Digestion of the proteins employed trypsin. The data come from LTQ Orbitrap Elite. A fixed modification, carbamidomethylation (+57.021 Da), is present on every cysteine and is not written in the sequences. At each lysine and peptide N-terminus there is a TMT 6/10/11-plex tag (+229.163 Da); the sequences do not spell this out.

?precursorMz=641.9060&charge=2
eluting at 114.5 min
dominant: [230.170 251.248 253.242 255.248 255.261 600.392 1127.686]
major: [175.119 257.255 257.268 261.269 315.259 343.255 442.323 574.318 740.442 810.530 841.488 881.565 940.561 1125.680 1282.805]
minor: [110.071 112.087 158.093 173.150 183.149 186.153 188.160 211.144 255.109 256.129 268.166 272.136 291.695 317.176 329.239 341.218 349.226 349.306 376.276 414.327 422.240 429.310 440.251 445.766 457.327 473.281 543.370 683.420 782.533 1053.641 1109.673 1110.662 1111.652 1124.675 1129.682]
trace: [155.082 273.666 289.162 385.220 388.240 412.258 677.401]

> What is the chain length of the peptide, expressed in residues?
10 residues.

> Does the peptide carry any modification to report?
No, none to report.

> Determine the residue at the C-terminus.
Arginine, i.e. R.

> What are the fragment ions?
230.170	cleaved tag
600.392	b4
343.255	b1
1282.805	precursor
175.119	y1
315.259	a1
940.561	y9
442.323	b2
841.488	y8
881.565	b7
810.530	b6
740.442	y7
272.136	y2-17
782.533	a6
414.327	a2
683.420	y6
543.370	b3
256.129	TGP internal
268.166	GPL internal
473.281	y4
112.087	immonium R-17
158.093	y1-17
412.258	LALN internal
385.220	y3-17
289.162	y2

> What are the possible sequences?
{"LVTGPLALNR": "99%"}

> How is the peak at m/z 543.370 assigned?
The ion observed at m/z 543.370 is b3. It represents the first 3 residues (LVT), charge 1+.

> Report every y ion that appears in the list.
y1, y2, y4, y6, y7, y8 and y9.

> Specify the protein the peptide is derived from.
Large ribosomal subunit protein eL6 (A0A3Q2EC37), residues 145 to 154.

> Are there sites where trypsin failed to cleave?
Count: 0.